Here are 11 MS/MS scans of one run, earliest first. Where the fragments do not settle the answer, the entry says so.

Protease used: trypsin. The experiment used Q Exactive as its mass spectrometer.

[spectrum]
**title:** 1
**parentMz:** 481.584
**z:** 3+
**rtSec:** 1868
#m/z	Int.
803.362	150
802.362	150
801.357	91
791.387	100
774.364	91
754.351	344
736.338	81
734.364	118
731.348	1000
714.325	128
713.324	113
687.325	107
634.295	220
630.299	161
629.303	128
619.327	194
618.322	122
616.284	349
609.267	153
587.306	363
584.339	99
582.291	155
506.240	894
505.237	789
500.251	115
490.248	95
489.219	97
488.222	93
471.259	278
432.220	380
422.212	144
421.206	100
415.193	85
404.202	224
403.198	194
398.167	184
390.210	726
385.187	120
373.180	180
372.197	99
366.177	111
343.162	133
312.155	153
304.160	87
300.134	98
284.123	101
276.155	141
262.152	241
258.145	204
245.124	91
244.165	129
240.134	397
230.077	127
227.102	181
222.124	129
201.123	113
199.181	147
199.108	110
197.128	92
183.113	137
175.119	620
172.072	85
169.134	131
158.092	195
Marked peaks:
175.119 y1+
304.160 y2+
432.220 y3+
634.295 y4+
731.348 y5+
366.177 y5++
471.259 b4+
584.339 b5+
158.092 y1-NH3+
415.193 y3-NH3+
616.284 y4-H2O+
714.325 y5-NH3+
421.206 y6-H2O++
343.162 NDI internal
Call: IKNDIQPW[+15.9949]QER
Confidence: more likely than not
Neutral mass: 1441.730 Da

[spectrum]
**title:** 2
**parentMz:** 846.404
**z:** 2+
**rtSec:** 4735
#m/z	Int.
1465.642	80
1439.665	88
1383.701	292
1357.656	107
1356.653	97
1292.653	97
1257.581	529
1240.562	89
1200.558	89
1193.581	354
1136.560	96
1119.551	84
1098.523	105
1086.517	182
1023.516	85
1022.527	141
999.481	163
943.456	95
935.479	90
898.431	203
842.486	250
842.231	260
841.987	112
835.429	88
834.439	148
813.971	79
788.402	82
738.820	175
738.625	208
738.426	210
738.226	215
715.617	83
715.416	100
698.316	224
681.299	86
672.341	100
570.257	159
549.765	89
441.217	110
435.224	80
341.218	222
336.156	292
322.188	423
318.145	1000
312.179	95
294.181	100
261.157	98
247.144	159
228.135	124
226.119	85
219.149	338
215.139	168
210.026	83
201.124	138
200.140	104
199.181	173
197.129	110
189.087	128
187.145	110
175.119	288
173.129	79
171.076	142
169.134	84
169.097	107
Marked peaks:
294.181 y2+
441.217 y3+
570.257 y4+
698.316 y5+
898.431 y7+
999.481 y8+
1086.517 y9+
1200.558 y10+
1257.581 y11+
1356.653 y12+
189.087 b2+
336.156 b3+
435.224 b4+
681.299 y5-NH3+
834.439 y7-CH4SO+
935.479 y8-CH4SO+
1136.560 y10-CH4SO+
1193.581 y11-CH4SO+
1240.562 y11-NH3+
1292.653 y12-CH4SO+
171.076 b2-H2O+
318.145 b3-H2O+
1357.656 y12+ M+1
Call: STFVGNSTSIQEM[+15.9949]FK
Confidence: almost certain
PTMs: oxidation on M13
Calculated mass: 1690.7872 Da
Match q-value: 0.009
Protein match: Tubulin beta chain (A1YZ12)
Neutral mass: 1690.793 Da
Order not shown by the fragments: S1-T2, S9-I10, F14-K15

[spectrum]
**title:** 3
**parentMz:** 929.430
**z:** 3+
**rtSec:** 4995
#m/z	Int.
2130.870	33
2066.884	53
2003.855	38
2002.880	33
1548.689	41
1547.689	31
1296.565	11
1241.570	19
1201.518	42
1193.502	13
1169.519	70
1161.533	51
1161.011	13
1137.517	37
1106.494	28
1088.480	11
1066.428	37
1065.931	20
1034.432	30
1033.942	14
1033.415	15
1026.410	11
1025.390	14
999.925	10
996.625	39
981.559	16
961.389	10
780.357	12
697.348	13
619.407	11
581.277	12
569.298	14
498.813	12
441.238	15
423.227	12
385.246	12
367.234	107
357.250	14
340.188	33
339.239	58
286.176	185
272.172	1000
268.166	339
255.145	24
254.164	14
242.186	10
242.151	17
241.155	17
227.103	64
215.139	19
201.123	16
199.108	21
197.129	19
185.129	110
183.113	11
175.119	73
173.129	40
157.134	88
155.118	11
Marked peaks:
175.119 y1+
272.172 y2+
1088.480 y18++
1201.518 y20++
185.129 b2+
286.176 b3+
385.246 b4+
254.164 y2-H2O+
255.145 y2-NH3+
1169.519 y20-CH4SO++
268.166 b3-H2O+
367.234 b4-H2O+
157.134 a2+
357.250 a4+
173.129 TV-CO internal
183.113 TV-H2O internal
197.129 VP internal
199.108 PE-CO internal
201.123 TV internal
215.139 LT internal
227.103 PE internal
340.188 PEL internal
441.238 PELT internal
697.348 PELTQQ internal
Call: ALTVPELTQQM[+15.9949]FDAKNM[+31.9898]MC[+57.0215]AADPR
Confidence: less likely
Lower-ranked matches: ALTVPELTQQM[+15.9949]FDAKNMM[+31.9898]C[+57.0215]AADPR (less likely)
Same sequence; the site is what is uncertain.
Neutral mass: 2785.268 Da

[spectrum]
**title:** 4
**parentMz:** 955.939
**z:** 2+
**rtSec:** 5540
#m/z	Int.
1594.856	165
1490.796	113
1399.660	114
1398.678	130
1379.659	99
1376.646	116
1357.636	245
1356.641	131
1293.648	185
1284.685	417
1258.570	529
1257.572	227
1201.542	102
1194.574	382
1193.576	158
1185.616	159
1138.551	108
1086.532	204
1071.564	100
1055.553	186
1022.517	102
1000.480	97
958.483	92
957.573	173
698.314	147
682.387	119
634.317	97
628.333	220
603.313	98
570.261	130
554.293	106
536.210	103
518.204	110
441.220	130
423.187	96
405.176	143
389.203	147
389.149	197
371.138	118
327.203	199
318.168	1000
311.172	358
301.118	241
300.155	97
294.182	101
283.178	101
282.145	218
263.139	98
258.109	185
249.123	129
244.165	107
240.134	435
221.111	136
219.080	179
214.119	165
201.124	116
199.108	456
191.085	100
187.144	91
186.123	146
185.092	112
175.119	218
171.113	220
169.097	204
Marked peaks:
294.182 y2+
441.220 y3+
570.261 y4+
698.314 y5+
1086.532 y9+
1201.542 y10+
1258.570 y11+
1357.636 y12+
219.080 b2+
1022.517 y9-CH4SO+
1194.574 y11-CH4SO+
389.149 b4-H2O+
536.210 b5-H2O+
191.085 a2+
Call: MSSTFVGN[+0.9840]STSIQEM[+15.9949]FK
Confidence: highly likely
PTMs: deamidation on N8 and oxidation on M15
Calculated mass: 1909.8438 Da
Protein match: Tubulin beta chain (A1YZ12)
Neutral mass: 1909.863 Da
Order not shown by the fragments: M1-S2, S3-F5, S9-I12, F16-K17

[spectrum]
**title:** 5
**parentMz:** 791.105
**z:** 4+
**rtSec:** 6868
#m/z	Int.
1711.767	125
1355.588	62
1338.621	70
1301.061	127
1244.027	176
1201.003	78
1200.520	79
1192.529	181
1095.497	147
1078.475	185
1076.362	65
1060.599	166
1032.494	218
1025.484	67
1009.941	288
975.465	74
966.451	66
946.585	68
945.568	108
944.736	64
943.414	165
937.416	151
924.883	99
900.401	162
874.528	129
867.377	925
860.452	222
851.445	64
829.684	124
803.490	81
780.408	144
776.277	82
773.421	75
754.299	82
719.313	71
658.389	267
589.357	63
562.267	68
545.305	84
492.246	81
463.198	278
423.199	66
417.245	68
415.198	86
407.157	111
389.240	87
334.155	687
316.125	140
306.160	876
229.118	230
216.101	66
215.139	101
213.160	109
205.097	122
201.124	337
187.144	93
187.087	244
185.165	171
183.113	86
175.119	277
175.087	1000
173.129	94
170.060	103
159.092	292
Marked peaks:
175.119 y1+
417.245 y3+
545.305 y4+
658.389 y5+
773.421 y6+
860.452 y7+
975.465 y8+
1032.494 y9+
1192.529 y10+
1355.588 y11+
1711.767 y15+
924.883 y16++
1009.941 y18++
1078.475 y19++
719.313 y19+++
1244.027 y22++
829.684 y22+++
867.377 y23+++
900.401 y24+++
943.414 y25+++
334.155 b2+
463.198 b3+
562.267 b4+
1200.520 b10+
306.160 a2+
173.129 IS-CO internal
183.113 IS-H2O internal
185.165 VI-CO internal
201.124 IS internal
213.160 VI internal
229.118 EV internal
415.198 WEV internal
159.092 imm(W)
Call: FWEVISDEHGIDPTGTYC[+57.0215]GDSDLQLER plus a sodium ion in place of a proton (+21.982 Da), site not determined
Confidence: highly likely
Protein match: Tubulin beta chain (A1YZ12)
Neutral mass: 3160.391 Da

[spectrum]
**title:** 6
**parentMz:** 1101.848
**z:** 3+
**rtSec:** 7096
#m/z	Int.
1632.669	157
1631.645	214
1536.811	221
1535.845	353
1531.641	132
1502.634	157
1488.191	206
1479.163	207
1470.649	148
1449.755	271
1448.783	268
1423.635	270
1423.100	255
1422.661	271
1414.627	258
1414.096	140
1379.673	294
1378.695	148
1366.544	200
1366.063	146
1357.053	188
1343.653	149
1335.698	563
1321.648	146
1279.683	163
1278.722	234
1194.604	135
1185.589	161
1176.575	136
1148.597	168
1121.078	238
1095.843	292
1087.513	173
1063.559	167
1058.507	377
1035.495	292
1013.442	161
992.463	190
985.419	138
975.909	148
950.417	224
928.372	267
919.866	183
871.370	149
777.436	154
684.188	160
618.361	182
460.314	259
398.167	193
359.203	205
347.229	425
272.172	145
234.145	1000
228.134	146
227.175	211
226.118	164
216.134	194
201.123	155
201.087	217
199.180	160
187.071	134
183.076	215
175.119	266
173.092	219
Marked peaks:
234.145 y2+
347.229 y3+
460.314 y4+
1335.698 y15+
1448.783 y16+
201.087 b2+
684.188 b6+
1631.645 b14+
928.372 b16++
1366.063 b27++
216.134 y2-H2O+
183.076 b2-H2O+
919.866 b16-NH3++
975.909 b17-H2O++
1357.053 b27-H2O++
1414.096 b28-NH3++
1470.649 b29-NH3++
173.092 a2+
1095.843 precursor-H2O+++
228.134 LGG internal
Call: EAEGC[+57.0215]DC[+57.0215]LQGFQITHSLGGGTGSGMGTLLISK and a sodium ion in place of a proton (+21.982 Da), position not fixed by the fragments
Confidence: about even
Neutral mass: 3302.522 Da

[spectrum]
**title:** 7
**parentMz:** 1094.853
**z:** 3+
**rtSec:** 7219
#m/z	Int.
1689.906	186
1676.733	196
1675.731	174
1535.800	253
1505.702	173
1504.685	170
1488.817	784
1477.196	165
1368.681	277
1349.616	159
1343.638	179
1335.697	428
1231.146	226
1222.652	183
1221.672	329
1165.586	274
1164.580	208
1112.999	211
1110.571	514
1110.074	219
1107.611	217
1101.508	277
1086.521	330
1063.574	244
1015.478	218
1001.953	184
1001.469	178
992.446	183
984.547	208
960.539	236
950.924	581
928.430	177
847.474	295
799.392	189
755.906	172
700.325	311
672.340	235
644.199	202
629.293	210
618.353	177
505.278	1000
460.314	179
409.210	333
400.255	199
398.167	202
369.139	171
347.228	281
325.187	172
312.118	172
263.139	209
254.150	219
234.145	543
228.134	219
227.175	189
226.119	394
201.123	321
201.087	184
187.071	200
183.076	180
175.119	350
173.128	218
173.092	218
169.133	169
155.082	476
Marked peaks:
234.145 y2+
347.228 y3+
460.314 y4+
1063.574 y11+
1335.697 y15+
1535.800 y17+
1110.571 y23++
1231.146 y25++
1368.681 y27++
1477.196 y29++
201.087 b2+
1165.586 y24-H2O++
183.076 b2-H2O+
312.118 b3-H2O+
369.139 b4-H2O+
644.199 b6-H2O+
173.092 a2+
228.134 LGG internal
Call: EAEGC[+57.0215]DC[+57.0215]LQGFQ[+0.9840]ITHSLGGGTGSGMGTLLISK
Confidence: about even
Lower-ranked matches: EAEGC[+57.0215]DC[+57.0215]LQ[+0.9840]GFQITHSLGGGTGSGMGTLLISK (less likely); EAEGC[+57.0215]DC[+57.0215]LQGFQITHSLGGGTGSGMGTLLISK selected as M+1 (less likely)
Protein match: Tubulin beta chain (A1YZ12)
Neutral mass: 3281.537 Da

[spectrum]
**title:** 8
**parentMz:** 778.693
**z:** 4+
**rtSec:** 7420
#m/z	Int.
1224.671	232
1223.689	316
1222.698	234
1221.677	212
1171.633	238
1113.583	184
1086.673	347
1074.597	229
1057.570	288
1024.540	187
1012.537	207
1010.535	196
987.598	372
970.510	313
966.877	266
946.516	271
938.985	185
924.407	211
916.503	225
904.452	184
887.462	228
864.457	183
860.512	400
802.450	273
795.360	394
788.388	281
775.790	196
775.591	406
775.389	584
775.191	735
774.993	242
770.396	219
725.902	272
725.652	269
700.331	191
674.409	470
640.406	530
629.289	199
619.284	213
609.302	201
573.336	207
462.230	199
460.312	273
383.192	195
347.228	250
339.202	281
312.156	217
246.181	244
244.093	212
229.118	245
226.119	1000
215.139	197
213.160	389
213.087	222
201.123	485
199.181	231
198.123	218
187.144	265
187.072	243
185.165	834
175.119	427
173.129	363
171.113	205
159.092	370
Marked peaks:
246.181 y2+
347.228 y3+
460.312 y4+
674.409 y6+
860.512 y8+
1074.597 y10+
1223.689 y23++
213.160 b2+
1057.570 y10-NH3+
725.902 y14-H2O++
185.165 a2+
312.156 PDV internal
Call: VLPELNGKLTGM[+15.9949]AFRVPTPDVSVVDLTVK
Confidence: less likely
Neutral mass: 3110.743 Da

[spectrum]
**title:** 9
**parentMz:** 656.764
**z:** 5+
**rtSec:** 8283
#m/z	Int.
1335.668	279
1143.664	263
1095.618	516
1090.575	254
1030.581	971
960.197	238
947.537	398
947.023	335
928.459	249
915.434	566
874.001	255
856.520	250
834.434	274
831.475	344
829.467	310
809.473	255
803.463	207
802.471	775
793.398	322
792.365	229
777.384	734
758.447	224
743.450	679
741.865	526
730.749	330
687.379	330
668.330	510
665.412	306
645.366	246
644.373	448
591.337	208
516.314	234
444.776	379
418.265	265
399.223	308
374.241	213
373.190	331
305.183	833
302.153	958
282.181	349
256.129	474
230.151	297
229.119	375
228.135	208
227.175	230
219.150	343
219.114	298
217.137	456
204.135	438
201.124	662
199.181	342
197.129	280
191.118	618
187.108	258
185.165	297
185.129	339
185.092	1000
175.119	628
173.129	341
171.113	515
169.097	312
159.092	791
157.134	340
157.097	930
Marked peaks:
175.119 y1+
591.337 y4+
444.776 y7++
185.092 b2+
256.129 b3+
1030.581 y18-NH3++
157.097 a2+
228.135 a3+
Call: SPAFTELETKPSIFETGIKVVDLLAPYRR selected as M+2
Confidence: about even
Neutral mass: 3278.784 Da (M+2 peak)

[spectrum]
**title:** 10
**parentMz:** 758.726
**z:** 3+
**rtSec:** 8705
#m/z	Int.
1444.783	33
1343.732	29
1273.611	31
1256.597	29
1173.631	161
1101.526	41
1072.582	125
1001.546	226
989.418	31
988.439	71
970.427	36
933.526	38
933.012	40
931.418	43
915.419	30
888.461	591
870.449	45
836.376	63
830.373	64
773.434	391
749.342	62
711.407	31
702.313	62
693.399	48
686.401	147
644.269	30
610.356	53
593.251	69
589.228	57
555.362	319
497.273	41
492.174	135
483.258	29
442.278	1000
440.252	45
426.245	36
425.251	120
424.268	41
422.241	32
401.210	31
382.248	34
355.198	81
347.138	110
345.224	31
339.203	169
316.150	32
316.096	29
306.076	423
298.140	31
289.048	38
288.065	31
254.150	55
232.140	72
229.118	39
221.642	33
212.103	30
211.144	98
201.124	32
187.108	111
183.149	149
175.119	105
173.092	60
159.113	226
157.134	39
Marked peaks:
175.119 y1+
232.140 y2+
345.224 y3+
442.278 y4+
221.642 y4++
555.362 y5+
686.401 y6+
773.434 y7+
888.461 y8+
1001.546 y9+
1072.582 y10+
1173.631 y11+
1343.732 y13+
1444.783 y14+
187.108 b2+
347.138 b3+
589.228 b5+
702.313 b6+
830.373 b7+
931.418 b8+
988.439 b9+
1101.526 b10+
1273.611 b12+
424.268 y4-H2O+
425.251 y4-NH3+
870.449 y8-H2O+
970.427 b9-H2O+
159.113 a2+
173.092 TA internal
183.149 IP-CO internal
201.124 ID-CO internal
211.144 IP internal
229.118 ID internal
298.140 IDS-H2O internal
316.150 IDS internal
355.198 P[+15.9949]IQ internal
Call: SVC[+57.0215]EP[+15.9949]IQTGITAIDSMIPIGR
Confidence: about even
Neutral mass: 2273.156 Da

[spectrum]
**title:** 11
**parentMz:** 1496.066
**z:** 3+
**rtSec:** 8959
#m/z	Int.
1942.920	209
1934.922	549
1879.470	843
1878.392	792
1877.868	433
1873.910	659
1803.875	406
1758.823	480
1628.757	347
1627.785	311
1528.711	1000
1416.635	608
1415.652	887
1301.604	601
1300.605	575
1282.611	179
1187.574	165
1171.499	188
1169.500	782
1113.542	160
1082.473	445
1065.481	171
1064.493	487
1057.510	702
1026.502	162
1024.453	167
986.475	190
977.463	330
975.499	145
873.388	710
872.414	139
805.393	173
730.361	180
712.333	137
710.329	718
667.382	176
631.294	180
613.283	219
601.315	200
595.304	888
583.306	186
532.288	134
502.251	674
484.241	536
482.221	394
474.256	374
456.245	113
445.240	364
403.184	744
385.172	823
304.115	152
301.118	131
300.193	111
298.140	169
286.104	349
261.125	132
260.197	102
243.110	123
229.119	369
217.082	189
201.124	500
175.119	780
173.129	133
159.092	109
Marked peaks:
175.119 y1+
482.221 y3+
595.304 y4+
710.329 y5+
873.388 y6+
986.475 y7+
1057.510 y8+
1300.605 y10+
1415.652 y11+
1528.711 y12+
1627.785 y13+
1758.823 y14+
1877.868 y32++
403.184 b4+
502.251 b5+
601.315 b6+
730.361 b7+
1282.611 y10-H2O+
805.393 y13-H2O++
385.172 b4-H2O+
484.241 b5-H2O+
583.306 b6-H2O+
474.256 a5+
173.129 TV-CO internal
201.124 TV internal
217.082 DT internal
229.119 VE internal
261.125 PY internal
286.104 SDT-H2O internal
300.193 TVV internal
304.115 SDT internal
456.245 LVEN internal
1301.604 y10+ M+1
Call: VSDTVVEPYNATLSVHQLVENSDEVMVIDNEALYDIC[+57.0215]FR selected as M+2
Confidence: less likely
Lower-ranked matches: VSDTVVEPYNATLSVHQLVEN[+0.9840]SDEVMVIDNEALYDIC[+57.0215]FR selected as M+1 (less likely); VSDTVVEPYN[+0.9840]ATLSVHQLVENSDEVMVIDNEALYDIC[+57.0215]FR selected as M+1 (less likely); VSDTVVEPYNATLSVHQ[+0.9840]LVENSDEVMVIDNEALYDIC[+57.0215]FR selected as M+1 (less likely)
The extra dalton could be deamidation or an isotope peak.
Protein match: Tubulin beta chain (A1YZ12)
Neutral mass: 4485.176 Da (M+2 peak)